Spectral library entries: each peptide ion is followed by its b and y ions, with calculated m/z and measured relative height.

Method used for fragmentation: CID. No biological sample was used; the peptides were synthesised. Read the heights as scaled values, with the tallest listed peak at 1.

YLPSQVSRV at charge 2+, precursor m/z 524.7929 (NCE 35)
m/z 772.431, h 1.000, assignment y7
m/z 386.719, h 0.500, assignment y7^2
m/z 277.155, h 0.340, assignment b2
m/z 466.253, h 0.250, assignment b8^2
m/z 460.288, h 0.090, assignment y4
m/z 588.346, h 0.080, assignment y5
m/z 361.219, h 0.070, assignment y3
m/z 675.378, h 0.070, assignment y6
m/z 443.261, h 0.040, assignment y8^2
m/z 589.298, h 0.040, assignment b5
m/z 688.366, h 0.040, assignment b6
m/z 274.187, h 0.020, assignment y2
m/z 461.239, h 0.020, assignment b4
m/z 775.398, h 0.020, assignment b7

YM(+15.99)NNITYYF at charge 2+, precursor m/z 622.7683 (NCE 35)
m/z 593.261, h 1.000, assignment y4
m/z 652.276, h 0.989, assignment b5
m/z 916.387, h 0.872, assignment b7
m/z 539.192, h 0.663, assignment b4
m/z 1079.450, h 0.535, assignment b8
m/z 492.213, h 0.465, assignment y3
m/z 329.150, h 0.407, assignment y2
m/z 753.324, h 0.349, assignment b6
m/z 425.149, h 0.058, assignment b3
m/z 311.106, h 0.047, assignment b2
m/z 706.345, h 0.035, assignment y5
m/z 1081.466, h 0.023, assignment y8

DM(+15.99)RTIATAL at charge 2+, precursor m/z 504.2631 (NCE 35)
m/z 438.716, h 1.000, assignment b8^2
m/z 805.387, h 0.310, assignment b7
m/z 704.340, h 0.210, assignment b6
m/z 876.424, h 0.160, assignment b8
m/z 203.139, h 0.150, assignment y2
m/z 633.302, h 0.140, assignment b5
m/z 304.187, h 0.100, assignment y3
m/z 403.197, h 0.090, assignment b7^2
m/z 375.224, h 0.080, assignment y4
m/z 488.308, h 0.020, assignment y5
m/z 520.218, h 0.020, assignment b4
m/z 589.356, h 0.020, assignment y6
m/z 745.457, h 0.020, assignment y7
m/z 373.232, h 0.010, assignment y7^2
m/z 419.171, h 0.010, assignment b3

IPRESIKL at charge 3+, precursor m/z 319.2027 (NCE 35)
m/z 421.758, h 1.000, assignment y7^2
m/z 373.281, h 0.020, assignment y3
m/z 412.753, h 0.020, assignment b7^2

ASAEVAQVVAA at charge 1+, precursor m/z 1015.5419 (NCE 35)
m/z 926.494, h 1.000, assignment b10
m/z 855.457, h 0.790, assignment b9
m/z 756.389, h 0.500, assignment b8
m/z 657.320, h 0.060, assignment b7
m/z 786.436, h 0.030, assignment y8
m/z 458.225, h 0.020, assignment b5
m/z 529.262, h 0.020, assignment b6
m/z 857.473, h 0.020, assignment y9
m/z 558.325, h 0.010, assignment y6

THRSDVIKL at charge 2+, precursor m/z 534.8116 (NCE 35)
m/z 809.426, h 1.000, assignment b7
m/z 469.264, h 0.700, assignment b8^2
m/z 260.197, h 0.200, assignment y2
m/z 696.342, h 0.190, assignment b6
m/z 597.274, h 0.170, assignment b5
m/z 405.217, h 0.100, assignment b7^2
m/z 472.349, h 0.100, assignment y4
m/z 348.675, h 0.040, assignment b6^2
m/z 373.281, h 0.040, assignment y3
m/z 830.509, h 0.040, assignment y7
m/z 395.215, h 0.030, assignment b3
m/z 484.288, h 0.030, assignment y8^2
m/z 239.114, h 0.020, assignment b2
m/z 482.247, h 0.020, assignment b4
m/z 937.521, h 0.020, assignment b8
m/z 674.408, h 0.010, assignment y6

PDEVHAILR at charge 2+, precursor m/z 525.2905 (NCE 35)
m/z 609.383, h 1.000, assignment y5
m/z 472.324, h 0.520, assignment y4
m/z 476.764, h 0.360, assignment y8^2
m/z 342.130, h 0.350, assignment b3
m/z 441.198, h 0.280, assignment b4
m/z 708.452, h 0.280, assignment y6
m/z 419.251, h 0.240, assignment y7^2
m/z 837.494, h 0.230, assignment y7
m/z 578.257, h 0.190, assignment b5
m/z 213.087, h 0.180, assignment b2
m/z 401.287, h 0.170, assignment y3
m/z 288.203, h 0.140, assignment y2
m/z 175.119, h 0.120, assignment y1
m/z 305.195, h 0.120, assignment y5^2
m/z 649.294, h 0.120, assignment b6
m/z 875.462, h 0.100, assignment b8
m/z 762.378, h 0.090, assignment b7
m/z 952.521, h 0.080, assignment y8
m/z 354.729, h 0.040, assignment y6^2
m/z 381.693, h 0.020, assignment b7^2
m/z 438.235, h 0.020, assignment b8^2
m/z 289.632, h 0.010, assignment b5^2

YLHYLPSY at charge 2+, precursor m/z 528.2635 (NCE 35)
m/z 690.361, h 1.000, assignment b5
m/z 366.166, h 0.850, assignment y3
m/z 874.446, h 0.560, assignment b7
m/z 182.081, h 0.290, assignment y1
m/z 437.727, h 0.190, assignment b7^2
m/z 269.113, h 0.150, assignment y2
m/z 787.414, h 0.150, assignment b6
m/z 577.277, h 0.090, assignment b4
m/z 414.214, h 0.080, assignment b3
m/z 479.250, h 0.060, assignment y4
m/z 394.211, h 0.050, assignment b6^2
m/z 345.684, h 0.030, assignment b5^2
m/z 779.372, h 0.030, assignment y6
m/z 277.155, h 0.020, assignment b2
m/z 446.732, h 0.020, assignment y7^2
m/z 892.456, h 0.020, assignment y7
m/z 642.313, h 0.010, assignment y5

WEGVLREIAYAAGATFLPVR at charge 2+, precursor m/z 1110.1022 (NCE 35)
m/z 952.541, h 1.000, assignment y18^2
m/z 1236.674, h 0.130, assignment y12
m/z 931.536, h 0.120, assignment y9
m/z 1349.758, h 0.120, assignment y13
m/z 1478.800, h 0.120, assignment y14
m/z 1165.636, h 0.100, assignment y11
m/z 1002.573, h 0.090, assignment y10
m/z 860.499, h 0.070, assignment y8
m/z 1848.964, h 0.060, assignment b17
m/z 741.404, h 0.050, assignment b6
m/z 870.447, h 0.050, assignment b7
m/z 817.954, h 0.040, assignment y15^2
m/z 1288.668, h 0.040, assignment b11
m/z 371.240, h 0.030, assignment y3
m/z 732.440, h 0.030, assignment y6
m/z 924.031, h 0.030, assignment y17^2
m/z 983.531, h 0.030, assignment b8
m/z 1054.568, h 0.030, assignment b9
m/z 1217.631, h 0.030, assignment b10
m/z 1359.706, h 0.030, assignment b12
m/z 484.324, h 0.020, assignment y4
m/z 631.393, h 0.020, assignment y5
m/z 803.477, h 0.020, assignment y7
m/z 874.496, h 0.020, assignment y16^2
m/z 1416.727, h 0.020, assignment b13
m/z 1487.764, h 0.020, assignment b14
m/z 1634.901, h 0.020, assignment y15
m/z 1735.880, h 0.020, assignment b16
m/z 373.151, h 0.010, assignment b3
m/z 1017.063, h 0.010, assignment y19^2

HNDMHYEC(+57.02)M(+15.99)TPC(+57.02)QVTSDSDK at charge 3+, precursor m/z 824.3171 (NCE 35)
m/z 1136.489, h 1.000, assignment y10
m/z 668.231, h 0.500, assignment b10^2
m/z 652.278, h 0.480, assignment y6
m/z 568.748, h 0.440, assignment y10^2
m/z 910.336, h 0.430, assignment b14^2
m/z 617.707, h 0.310, assignment b9^2
m/z 1167.443, h 0.290, assignment y19^2
m/z 1052.908, h 0.260, assignment y17^2
m/z 635.235, h 0.220, assignment b5
m/z 751.347, h 0.220, assignment y7
m/z 772.805, h 0.220, assignment y13^2
m/z 464.199, h 0.210, assignment y4
m/z 927.341, h 0.210, assignment b7
m/z 1061.890, h 0.210, assignment b17^2
m/z 1237.536, h 0.210, assignment y11
m/z 551.231, h 0.180, assignment y5
m/z 798.299, h 0.180, assignment b6
m/z 1162.919, h 0.170, assignment b19^2
m/z 349.172, h 0.160, assignment y3
m/z 544.190, h 0.150, assignment b8^2
m/z 1110.421, h 0.140, assignment y18^2
m/z 1335.455, h 0.140, assignment b10
m/z 879.405, h 0.130, assignment y8
m/z 960.860, h 0.110, assignment b15^2
m/z 1039.436, h 0.110, assignment y9
m/z 796.773, h 0.100, assignment b12^2
m/z 918.858, h 0.100, assignment y15^2
m/z 860.802, h 0.090, assignment b13^2
m/z 1087.372, h 0.090, assignment b8
m/z 987.387, h 0.080, assignment y16^2
m/z 498.177, h 0.060, assignment b4
m/z 1105.406, h 0.060, assignment b18^2
m/z 367.136, h 0.050, assignment b3
m/z 399.653, h 0.040, assignment b6^2
m/z 619.272, h 0.040, assignment y11^2
m/z 1004.376, h 0.040, assignment b16^2
m/z 1234.407, h 0.040, assignment b9
m/z 252.109, h 0.030, assignment b2
m/z 318.121, h 0.030, assignment b5^2
m/z 716.758, h 0.030, assignment b11^2
m/z 1384.572, h 0.030, assignment y12
m/z 1544.603, h 0.030, assignment y13
m/z 520.222, h 0.020, assignment y9^2
m/z 692.790, h 0.020, assignment y12^2
m/z 1673.645, h 0.020, assignment y14
m/z 837.326, h 0.010, assignment y14^2
m/z 1836.708, h 0.010, assignment y15

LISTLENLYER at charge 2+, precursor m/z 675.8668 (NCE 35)
m/z 1124.558, h 1.000, assignment y9
m/z 823.394, h 0.700, assignment y6
m/z 657.382, h 0.430, assignment b6
m/z 694.352, h 0.310, assignment y5
m/z 467.225, h 0.300, assignment y3
m/z 562.783, h 0.210, assignment y9^2
m/z 936.479, h 0.190, assignment y7
m/z 1037.526, h 0.160, assignment y8
m/z 528.339, h 0.130, assignment b5
m/z 884.509, h 0.120, assignment b8
m/z 227.175, h 0.110, assignment b2
m/z 304.162, h 0.090, assignment y2
m/z 580.309, h 0.080, assignment y4
m/z 415.255, h 0.060, assignment b4
m/z 468.743, h 0.050, assignment y7^2
m/z 1047.572, h 0.050, assignment b9
m/z 1176.615, h 0.050, assignment b10
m/z 314.207, h 0.040, assignment b3
m/z 619.325, h 0.030, assignment y10^2
m/z 771.425, h 0.030, assignment b7